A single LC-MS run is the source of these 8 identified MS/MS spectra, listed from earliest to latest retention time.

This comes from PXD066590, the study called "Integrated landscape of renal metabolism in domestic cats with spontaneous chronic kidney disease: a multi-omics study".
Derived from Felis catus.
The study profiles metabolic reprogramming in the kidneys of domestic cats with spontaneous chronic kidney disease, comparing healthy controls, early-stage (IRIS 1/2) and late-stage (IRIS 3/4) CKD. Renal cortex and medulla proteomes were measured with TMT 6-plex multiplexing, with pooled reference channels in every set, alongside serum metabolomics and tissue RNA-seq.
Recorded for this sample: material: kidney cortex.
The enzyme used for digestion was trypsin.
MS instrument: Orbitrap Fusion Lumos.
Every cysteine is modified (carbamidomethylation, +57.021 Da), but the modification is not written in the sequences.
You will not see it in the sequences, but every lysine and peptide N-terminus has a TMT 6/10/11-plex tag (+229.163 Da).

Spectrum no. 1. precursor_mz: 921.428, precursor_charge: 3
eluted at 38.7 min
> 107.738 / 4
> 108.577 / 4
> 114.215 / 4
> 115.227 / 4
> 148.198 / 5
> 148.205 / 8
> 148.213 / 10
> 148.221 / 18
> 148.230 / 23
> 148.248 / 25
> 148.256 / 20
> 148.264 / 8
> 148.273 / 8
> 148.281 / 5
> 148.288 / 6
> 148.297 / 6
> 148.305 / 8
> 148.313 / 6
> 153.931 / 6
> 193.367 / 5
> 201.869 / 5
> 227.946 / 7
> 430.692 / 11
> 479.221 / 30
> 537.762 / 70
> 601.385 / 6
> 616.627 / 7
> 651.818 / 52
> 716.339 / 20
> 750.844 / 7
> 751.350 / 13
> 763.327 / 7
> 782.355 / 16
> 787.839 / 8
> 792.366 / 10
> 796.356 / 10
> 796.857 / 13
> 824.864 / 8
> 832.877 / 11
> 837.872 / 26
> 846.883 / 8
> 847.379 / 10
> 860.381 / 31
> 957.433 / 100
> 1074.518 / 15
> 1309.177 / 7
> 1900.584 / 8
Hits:
- RGEQCVDIDECTIPPYCHQR (prob. 90%)
Share of listed intensity explained: 59%
Observed mass: 2761.262 Da
Fragment ions:
- 763.327: y5
- 860.381: y6
- 430.692: y6++
- 957.433: y7
- 479.221: y7++
- 1074.518: b7
- 537.762: b7++
- 651.818: b9++
- 716.339: b10++
- 796.356: b11++
- 846.883: b12++
- 787.839: b11-NH3++
- 837.872: b12-H2O++
- 796.857: b11++ iso1
- 847.379: b12++ iso1

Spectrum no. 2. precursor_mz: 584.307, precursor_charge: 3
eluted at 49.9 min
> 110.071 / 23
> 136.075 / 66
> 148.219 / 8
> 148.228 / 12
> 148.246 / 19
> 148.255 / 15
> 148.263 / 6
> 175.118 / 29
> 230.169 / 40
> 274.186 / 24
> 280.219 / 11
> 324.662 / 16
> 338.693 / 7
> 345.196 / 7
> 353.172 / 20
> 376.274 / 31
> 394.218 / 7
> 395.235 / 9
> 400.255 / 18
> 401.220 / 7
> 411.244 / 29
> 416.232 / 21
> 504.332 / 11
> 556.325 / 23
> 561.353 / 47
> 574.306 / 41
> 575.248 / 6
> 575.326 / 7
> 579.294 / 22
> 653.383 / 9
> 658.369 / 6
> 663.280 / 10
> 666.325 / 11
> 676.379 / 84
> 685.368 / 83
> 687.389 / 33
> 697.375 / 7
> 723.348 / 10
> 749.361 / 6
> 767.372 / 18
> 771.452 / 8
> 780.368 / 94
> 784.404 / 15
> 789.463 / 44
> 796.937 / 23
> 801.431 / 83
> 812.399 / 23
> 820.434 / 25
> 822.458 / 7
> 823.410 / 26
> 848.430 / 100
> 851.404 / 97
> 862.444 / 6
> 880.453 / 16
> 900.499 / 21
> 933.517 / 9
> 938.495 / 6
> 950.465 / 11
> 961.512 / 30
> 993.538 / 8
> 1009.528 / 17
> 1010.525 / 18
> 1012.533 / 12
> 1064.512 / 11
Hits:
- DAYSGGAVNLYHVR (prob. 99%)
Share of listed intensity explained: 46%
Observed mass: 1749.899 Da
Fragment ions:
- 175.118: y1
- 274.186: y2
- 411.244: y3
- 574.306: y4
- 687.389: y5
- 801.431: y6
- 401.220: y6++
- 900.499: y7
- 345.196: b1
- 416.232: b2
- 579.294: b3
- 666.325: b4
- 723.348: b5
- 780.368: b6
- 851.404: b7
- 950.465: b8
- 1064.512: b9
- 394.218: y3-NH3
- 784.404: y6-NH3
- 823.410: a7
- 110.071: immonium H
- 136.075: immonium Y
- 230.169: whole tag

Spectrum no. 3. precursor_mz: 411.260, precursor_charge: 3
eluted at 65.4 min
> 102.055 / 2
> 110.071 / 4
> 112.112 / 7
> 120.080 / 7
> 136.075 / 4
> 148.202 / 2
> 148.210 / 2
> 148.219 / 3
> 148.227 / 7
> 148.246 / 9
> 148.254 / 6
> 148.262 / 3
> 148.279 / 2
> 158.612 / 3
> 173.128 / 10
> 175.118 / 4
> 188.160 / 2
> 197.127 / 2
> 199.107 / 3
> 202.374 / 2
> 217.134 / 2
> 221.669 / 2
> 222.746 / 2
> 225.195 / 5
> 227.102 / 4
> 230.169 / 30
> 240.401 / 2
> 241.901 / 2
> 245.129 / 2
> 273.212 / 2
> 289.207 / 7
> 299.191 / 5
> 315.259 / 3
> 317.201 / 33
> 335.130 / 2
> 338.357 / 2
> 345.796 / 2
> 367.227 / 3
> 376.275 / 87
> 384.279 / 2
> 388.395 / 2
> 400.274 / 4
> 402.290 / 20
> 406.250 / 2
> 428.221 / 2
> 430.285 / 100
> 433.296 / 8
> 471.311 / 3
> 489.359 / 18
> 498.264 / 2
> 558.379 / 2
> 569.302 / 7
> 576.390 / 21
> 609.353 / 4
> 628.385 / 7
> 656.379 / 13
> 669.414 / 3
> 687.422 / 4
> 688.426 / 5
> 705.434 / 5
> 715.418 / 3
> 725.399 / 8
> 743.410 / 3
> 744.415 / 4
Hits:
- SLPESLK (prob. 98%)
Share of listed intensity explained: 70%
Observed mass: 1230.758 Da
Fragment ions:
- 376.275: y1
- 489.359: y2
- 576.390: y3
- 705.434: y4
- 317.201: b1
- 430.285: b2
- 656.379: b4
- 743.410: b5
- 558.379: y3-H2O
- 687.422: y4-H2O
- 725.399: b5-H2O
- 289.207: a1
- 402.290: a2
- 628.385: a4
- 715.418: a5
- 199.107: int PE-CO
- 227.102: int PE
- 102.055: immonium E
- 230.169: whole tag

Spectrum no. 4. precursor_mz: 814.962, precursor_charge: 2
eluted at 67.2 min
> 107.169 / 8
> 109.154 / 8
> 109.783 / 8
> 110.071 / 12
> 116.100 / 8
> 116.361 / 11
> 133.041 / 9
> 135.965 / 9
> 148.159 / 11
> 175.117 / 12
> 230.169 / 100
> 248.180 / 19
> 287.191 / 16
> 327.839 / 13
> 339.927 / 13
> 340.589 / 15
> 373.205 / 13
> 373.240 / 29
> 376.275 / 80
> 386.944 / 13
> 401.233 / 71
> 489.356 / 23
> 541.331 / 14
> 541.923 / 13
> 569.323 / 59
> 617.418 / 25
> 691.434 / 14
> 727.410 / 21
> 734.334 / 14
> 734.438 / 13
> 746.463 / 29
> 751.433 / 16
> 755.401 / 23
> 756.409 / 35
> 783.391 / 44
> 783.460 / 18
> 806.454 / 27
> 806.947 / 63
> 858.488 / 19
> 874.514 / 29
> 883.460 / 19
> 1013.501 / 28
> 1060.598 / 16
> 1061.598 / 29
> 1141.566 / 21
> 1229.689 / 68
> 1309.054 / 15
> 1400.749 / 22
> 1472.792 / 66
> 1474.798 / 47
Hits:
- GNPAWQEQLK (prob. 99%)
Share of listed intensity explained: 42%
Observed mass: 1627.909 Da
Fragment ions:
- 376.275: y1
- 489.356: y2
- 617.418: y3
- 746.463: y4
- 874.514: y5
- 1060.598: y6
- 287.191: b1
- 401.233: b2
- 569.323: b4
- 755.401: b5
- 883.460: b6
- 373.240: a2
- 541.331: a4
- 727.410: a5
- 230.169: whole tag

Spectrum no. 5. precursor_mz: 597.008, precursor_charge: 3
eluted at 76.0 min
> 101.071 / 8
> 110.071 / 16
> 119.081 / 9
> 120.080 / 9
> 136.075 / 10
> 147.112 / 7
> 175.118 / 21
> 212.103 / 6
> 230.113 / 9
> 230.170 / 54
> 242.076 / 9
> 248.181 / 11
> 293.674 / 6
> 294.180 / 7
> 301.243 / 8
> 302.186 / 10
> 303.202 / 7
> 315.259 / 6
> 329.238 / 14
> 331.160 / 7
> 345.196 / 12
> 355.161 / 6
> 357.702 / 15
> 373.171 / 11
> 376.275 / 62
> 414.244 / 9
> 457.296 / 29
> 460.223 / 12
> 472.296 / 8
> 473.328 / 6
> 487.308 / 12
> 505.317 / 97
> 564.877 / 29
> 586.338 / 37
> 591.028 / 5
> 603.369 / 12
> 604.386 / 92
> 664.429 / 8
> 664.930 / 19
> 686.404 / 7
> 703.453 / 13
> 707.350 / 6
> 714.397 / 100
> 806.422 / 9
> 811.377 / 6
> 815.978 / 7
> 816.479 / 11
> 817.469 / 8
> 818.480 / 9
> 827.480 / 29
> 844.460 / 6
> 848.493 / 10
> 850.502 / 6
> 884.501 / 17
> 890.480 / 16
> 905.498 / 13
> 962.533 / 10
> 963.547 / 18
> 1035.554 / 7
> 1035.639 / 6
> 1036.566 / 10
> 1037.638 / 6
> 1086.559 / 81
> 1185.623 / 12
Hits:
- VQEQLGSDVVEK (prob. 99%)
Share of listed intensity explained: 62%
Observed mass: 1788.002 Da
Fragment ions:
- 376.275: y1
- 505.317: y2
- 604.386: y3
- 703.453: y4
- 818.480: y5
- 962.533: y7
- 329.238: b1
- 457.296: b2
- 586.338: b3
- 714.397: b4
- 827.480: b5
- 884.501: b6
- 1086.559: b8
- 1185.623: b9
- 487.308: y2-H2O
- 294.180: y3-NH3++
- 301.243: a1
- 686.404: a4
- 373.171: int LGSD
- 101.071: immonium Q
- 230.170: whole tag

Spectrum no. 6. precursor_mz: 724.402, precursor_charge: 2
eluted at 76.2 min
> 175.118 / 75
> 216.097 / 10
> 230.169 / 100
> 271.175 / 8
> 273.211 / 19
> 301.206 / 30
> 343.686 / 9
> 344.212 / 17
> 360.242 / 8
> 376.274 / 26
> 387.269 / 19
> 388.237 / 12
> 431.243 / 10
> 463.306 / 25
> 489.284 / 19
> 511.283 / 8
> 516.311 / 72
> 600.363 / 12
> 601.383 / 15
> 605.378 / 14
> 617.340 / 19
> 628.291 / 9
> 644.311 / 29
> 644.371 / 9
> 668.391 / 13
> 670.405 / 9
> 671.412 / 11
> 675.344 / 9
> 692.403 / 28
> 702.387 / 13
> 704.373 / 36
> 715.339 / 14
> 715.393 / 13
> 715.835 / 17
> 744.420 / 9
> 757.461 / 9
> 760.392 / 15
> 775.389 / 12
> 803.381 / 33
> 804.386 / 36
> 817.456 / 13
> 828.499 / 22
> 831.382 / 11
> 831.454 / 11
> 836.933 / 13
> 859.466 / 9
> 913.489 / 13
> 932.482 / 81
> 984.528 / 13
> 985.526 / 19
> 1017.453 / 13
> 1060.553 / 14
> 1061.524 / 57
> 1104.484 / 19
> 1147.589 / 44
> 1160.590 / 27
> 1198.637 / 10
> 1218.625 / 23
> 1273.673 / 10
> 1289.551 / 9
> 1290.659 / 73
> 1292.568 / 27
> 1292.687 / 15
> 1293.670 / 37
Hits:
- ASTQSLDEVLR (prob. 99%)
Share of listed intensity explained: 49%
Observed mass: 1446.789 Da
Fragment ions:
- 175.118: y1
- 387.269: y3
- 516.311: y4
- 744.420: y6
- 831.454: y7
- 1060.553: y9
- 1147.589: y10
- 301.206: b1
- 388.237: b2
- 489.284: b3
- 617.340: b4
- 704.373: b5
- 817.456: b6
- 932.482: b7
- 1061.524: b8
- 1160.590: b9
- 1273.673: b10
- 271.175: y2-NH3
- 273.211: a1
- 360.242: a2
- 715.393: precursor-H2O++
- 216.097: int QS
- 230.169: whole tag

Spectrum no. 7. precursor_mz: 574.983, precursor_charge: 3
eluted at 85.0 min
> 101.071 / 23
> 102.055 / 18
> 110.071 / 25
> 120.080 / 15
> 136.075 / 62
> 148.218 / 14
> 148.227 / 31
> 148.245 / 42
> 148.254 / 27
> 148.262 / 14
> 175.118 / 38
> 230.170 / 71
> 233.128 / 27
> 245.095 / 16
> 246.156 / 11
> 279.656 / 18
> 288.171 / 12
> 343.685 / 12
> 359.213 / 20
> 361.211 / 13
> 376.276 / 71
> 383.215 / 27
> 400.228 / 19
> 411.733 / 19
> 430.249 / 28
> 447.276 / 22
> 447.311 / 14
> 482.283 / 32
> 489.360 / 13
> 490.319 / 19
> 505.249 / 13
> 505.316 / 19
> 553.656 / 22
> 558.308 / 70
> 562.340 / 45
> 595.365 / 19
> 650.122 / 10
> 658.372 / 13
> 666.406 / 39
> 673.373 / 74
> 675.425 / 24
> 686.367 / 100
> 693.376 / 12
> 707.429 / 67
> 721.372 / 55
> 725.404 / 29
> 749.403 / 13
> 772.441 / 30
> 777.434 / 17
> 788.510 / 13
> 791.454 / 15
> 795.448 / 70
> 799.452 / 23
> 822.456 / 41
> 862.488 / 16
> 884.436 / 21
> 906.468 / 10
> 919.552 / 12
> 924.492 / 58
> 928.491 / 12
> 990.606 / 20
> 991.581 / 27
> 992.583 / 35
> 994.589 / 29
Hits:
- EAQQLEEALVHAR (prob. 99%)
Share of listed intensity explained: 39%
Observed mass: 1721.927 Da
Fragment ions:
- 175.118: y1
- 246.156: y2
- 383.215: y3
- 482.283: y4
- 595.365: y5
- 666.406: y6
- 795.448: y7
- 924.492: y8
- 359.213: b1
- 430.249: b2
- 558.308: b3
- 686.367: b4
- 799.452: b5
- 928.491: b6
- 777.434: y7-H2O
- 658.372: a4
- 101.071: immonium Q
- 102.055: immonium E
- 110.071: immonium H
- 230.170: whole tag

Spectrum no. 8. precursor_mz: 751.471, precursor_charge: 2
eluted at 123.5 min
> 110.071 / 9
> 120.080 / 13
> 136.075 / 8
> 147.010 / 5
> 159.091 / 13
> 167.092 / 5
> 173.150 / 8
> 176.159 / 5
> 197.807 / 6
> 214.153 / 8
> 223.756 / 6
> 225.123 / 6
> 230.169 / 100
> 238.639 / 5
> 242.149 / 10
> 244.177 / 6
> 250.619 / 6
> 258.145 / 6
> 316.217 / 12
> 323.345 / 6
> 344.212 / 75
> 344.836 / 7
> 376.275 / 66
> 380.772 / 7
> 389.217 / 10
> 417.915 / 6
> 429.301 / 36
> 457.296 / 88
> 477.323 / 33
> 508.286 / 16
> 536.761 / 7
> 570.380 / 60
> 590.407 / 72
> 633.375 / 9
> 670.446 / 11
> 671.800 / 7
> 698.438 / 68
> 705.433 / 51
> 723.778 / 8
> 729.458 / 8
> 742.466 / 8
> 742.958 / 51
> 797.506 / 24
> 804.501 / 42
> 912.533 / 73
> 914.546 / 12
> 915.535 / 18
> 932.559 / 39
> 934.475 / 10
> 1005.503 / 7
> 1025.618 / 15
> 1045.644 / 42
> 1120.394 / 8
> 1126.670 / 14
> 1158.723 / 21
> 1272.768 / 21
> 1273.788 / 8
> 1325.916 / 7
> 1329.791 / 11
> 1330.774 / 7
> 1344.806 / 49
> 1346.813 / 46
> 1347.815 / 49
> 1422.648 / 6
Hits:
- NLLQVDLTK (prob. 99%)
Share of listed intensity explained: 71%
Observed mass: 1500.927 Da
Fragment ions:
- 376.275: y1
- 477.323: y2
- 590.407: y3
- 705.433: y4
- 804.501: y5
- 932.559: y6
- 1045.644: y7
- 1158.723: y8
- 344.212: b1
- 457.296: b2
- 570.380: b3
- 698.438: b4
- 797.506: b5
- 912.533: b6
- 1025.618: b7
- 1126.670: b8
- 914.546: y6-H2O
- 915.535: y6-NH3
- 316.217: a1
- 429.301: a2
- 670.446: a4
- 742.466: precursor-H2O++
- 742.958: precursor-NH3++
- 214.153: int LQ-CO
- 242.149: int LQ
- 230.169: whole tag